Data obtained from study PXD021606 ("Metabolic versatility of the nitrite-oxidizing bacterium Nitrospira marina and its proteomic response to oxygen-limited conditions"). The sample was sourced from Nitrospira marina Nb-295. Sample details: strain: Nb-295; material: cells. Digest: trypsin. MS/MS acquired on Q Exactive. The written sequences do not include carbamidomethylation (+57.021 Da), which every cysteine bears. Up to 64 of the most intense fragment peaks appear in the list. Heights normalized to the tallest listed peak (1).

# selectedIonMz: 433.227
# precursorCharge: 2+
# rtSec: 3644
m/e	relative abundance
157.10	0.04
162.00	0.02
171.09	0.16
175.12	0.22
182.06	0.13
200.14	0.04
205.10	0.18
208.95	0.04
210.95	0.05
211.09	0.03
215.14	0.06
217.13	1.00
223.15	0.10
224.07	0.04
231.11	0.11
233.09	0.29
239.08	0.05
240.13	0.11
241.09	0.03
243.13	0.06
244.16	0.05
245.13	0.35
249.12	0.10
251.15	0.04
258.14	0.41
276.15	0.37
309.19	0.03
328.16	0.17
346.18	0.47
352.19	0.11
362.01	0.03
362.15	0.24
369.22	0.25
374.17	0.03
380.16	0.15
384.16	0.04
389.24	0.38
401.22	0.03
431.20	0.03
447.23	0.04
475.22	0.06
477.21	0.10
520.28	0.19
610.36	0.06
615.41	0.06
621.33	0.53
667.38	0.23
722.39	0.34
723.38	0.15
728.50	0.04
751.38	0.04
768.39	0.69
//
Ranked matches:
1. PFTMLEK: 98%
Chemical formula: C40H64N8O11S
Calculated mass: 864.4415 Da
Bonds covered: 5 of 6
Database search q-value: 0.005
Observed mass: 864.439 Da
What each peak is: int(TM-CO) = 205.10; int(LE-CO) = 215.14; a2 = 217.13; int(FT-H2O) = 231.11; int(TM) = 233.09; int(LE) = 243.13; b2 = 245.13; int(FT) = 249.12; y2-H2O = 258.14; y2 = 276.15; b3-H2O = 328.16; b3 = 346.18; int(FTM-H2O) = 362.15; int(MLE) = 374.17; int(FTM) = 380.16; y3 = 389.24; int(TMLE) = 475.22; b4 = 477.21; y4 = 520.28; y5 = 621.33; y6 = 768.39